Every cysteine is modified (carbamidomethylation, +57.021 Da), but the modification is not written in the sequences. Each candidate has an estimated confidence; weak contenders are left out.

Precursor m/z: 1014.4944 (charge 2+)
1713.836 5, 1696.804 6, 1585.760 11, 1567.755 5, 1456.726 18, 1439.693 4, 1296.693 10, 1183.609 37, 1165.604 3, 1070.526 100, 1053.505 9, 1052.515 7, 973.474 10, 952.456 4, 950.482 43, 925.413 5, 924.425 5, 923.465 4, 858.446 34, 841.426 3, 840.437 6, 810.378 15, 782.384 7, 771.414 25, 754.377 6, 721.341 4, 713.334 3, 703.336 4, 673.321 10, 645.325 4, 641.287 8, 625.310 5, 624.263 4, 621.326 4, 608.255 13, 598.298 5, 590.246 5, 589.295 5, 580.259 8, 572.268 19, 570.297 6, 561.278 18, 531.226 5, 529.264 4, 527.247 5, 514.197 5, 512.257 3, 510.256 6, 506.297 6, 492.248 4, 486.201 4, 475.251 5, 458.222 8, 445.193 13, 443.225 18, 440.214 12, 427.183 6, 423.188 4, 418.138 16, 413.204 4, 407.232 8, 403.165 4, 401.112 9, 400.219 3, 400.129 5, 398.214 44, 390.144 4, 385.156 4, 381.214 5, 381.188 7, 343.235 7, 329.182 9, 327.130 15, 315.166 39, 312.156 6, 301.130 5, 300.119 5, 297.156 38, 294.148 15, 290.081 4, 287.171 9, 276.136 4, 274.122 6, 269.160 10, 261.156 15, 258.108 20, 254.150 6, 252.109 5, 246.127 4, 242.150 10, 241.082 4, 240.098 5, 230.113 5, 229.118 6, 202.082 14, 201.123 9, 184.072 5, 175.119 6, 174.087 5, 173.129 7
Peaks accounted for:
m/z 261.16: y2 +NK
m/z 398.21: y3 +H
m/z 561.28: y4 +Y
m/z 771.41: y6 +PL
m/z 858.45: y7 +S
m/z 973.47: y8 +D
m/z 1070.53: y9 +P
m/z 1183.61: y10 +L
m/z 1296.69: y11 +I
m/z 1456.73: y12 +C
m/z 1585.76: y13 +E
m/z 1713.84: y14 +Q
m/z 202.08: b2 +(carb)-AS
m/z 315.17: b3 +I
m/z 443.23: b4 +Q
m/z 572.27: b5 +E
m/z 381.19: y3-NH3
m/z 840.44: y7-H2O
m/z 841.43: y7-NH3
m/z 1052.52: y9-H2O
m/z 1053.51: y9-NH3
m/z 1165.60: y10-H2O
m/z 1439.69: y12-NH3
m/z 1567.76: y13-H2O
m/z 1696.80: y14-NH3
m/z 184.07: b2-H2O
m/z 297.16: b3-H2O
m/z 174.09: a2
m/z 287.17: a3
m/z 173.13: internal SI-CO
m/z 201.12: internal SI
m/z 230.11: internal QE-CO
m/z 240.10: internal QE-H2O
m/z 242.15: internal IQ
m/z 246.13: internal CI-CO
m/z 252.11: internal HN
m/z 258.11: internal QE
m/z 274.12: internal CI
m/z 290.08: internal EC
m/z 300.12: internal PDS
m/z 301.13: internal YH
m/z 329.18: internal SIQ
m/z 385.16: internal ECI-H2O
m/z 400.13: internal QEC-H2O
m/z 403.17: internal ECI
m/z 413.20: internal LPDS
m/z 418.14: internal QEC
m/z 458.22: internal SIQE
m/z 510.26: internal PDSPL
m/z 531.23: internal IQEC
m/z 625.31: internal PLYHN
m/z 673.32: internal PDSPLY
Putative IDs:
1. (carb)-ASIQECILPDSPLYHNK (confidence 99%)
Modified residues: carbamylation on the N-terminus | Precursor error: -2.0 ppm | Intensity explained: 67% | Backbone bonds with an ion: 13 of 16 | From protein: Sphingomyelin phosphodiesterase 4 (SMPD4, Q9NXE4) | Neutral mass: 2026.974 Da

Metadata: The sample originates from Homo sapiens. Recorded for this sample: clinical group: histologically normal; time: adult; material: CD4+ T cells; extract: basic reversed-phase peptide fractionation; method: basic reversed-phase fractionation, LTQ Orbitrap Elite; fraction: 10. Protease used: trypsin. Peptide fragmentation: HCD.